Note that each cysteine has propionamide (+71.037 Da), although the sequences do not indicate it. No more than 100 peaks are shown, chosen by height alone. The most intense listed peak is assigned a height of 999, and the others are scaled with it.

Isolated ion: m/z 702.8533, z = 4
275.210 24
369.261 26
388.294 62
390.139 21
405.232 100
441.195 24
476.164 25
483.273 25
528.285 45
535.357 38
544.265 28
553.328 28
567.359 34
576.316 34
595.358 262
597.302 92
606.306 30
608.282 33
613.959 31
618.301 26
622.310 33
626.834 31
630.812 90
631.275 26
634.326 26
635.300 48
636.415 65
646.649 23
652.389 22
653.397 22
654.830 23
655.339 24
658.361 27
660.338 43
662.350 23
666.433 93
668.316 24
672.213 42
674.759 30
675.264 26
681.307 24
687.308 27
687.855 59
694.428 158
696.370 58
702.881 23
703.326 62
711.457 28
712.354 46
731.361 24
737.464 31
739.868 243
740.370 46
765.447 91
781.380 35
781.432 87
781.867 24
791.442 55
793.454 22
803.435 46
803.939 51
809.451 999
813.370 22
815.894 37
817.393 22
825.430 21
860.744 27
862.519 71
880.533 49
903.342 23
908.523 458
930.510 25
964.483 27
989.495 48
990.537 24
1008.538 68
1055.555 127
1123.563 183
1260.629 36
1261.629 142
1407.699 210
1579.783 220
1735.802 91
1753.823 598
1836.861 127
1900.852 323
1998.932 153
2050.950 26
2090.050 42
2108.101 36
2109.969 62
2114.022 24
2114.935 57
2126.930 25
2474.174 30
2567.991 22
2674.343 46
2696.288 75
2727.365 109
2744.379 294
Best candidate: LVRPEVDVM(+15.99)CTAFHDNEETFLKK, very high, 99%
Modified residues: oxidation on M9
Calculated mass: 2807.3622 Da
Mass error: +7.8 ppm
From protein: Albumin (ALB, P02768)
Taxon: Homo sapiens
Residues the ladder does not order: L1-R3, P4-E5, N16-E17
Peak annotations: 809.451 (b7) | 1753.823 (y14) | 908.523 (b8) | 1900.852 (y15) | 595.358 (b5) | 739.868 (y12++) | 1579.783 (y13) | 1407.699 (y11) | 1123.563 (y9) | 694.428 (b6) | 1836.861 (y15-CH4SO) | 1055.555 (b9) | 405.232 (b7++) | 666.433 (a6) | 1735.802 (y14-H2O) | 765.447 (y6) | 630.812 (y10++) | 1008.538 (y8) | 636.415 (y5) | 388.294 (y3) | 2114.935 (y17) | 791.442 (b7-H2O) | 880.533 (a8) | 740.370 (y12++ isotope) | 528.285 (b9++) | 535.357 (y4) | 1260.629 (y10) | 781.380 (y13-H2O++) | 567.359 (a5) | 622.310 (y10-NH3++) | 606.306 (b10-H2O++) | 2050.950 (y17-CH4SO) | 369.261 (b3) | 275.210 (y2) | 731.361 (y12-NH3++) | 781.867 (y13-NH3++) | 990.537 (y8-H2O)

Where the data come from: The sample under study is from Homo sapiens. Sample details: material: cerebral cortex; clinical group: chronic traumatic encephalopathy; extract: sarkosyl-insoluble fraction. Protein digestion was performed with trypsin. Acquisition was done on timsTOF Pro.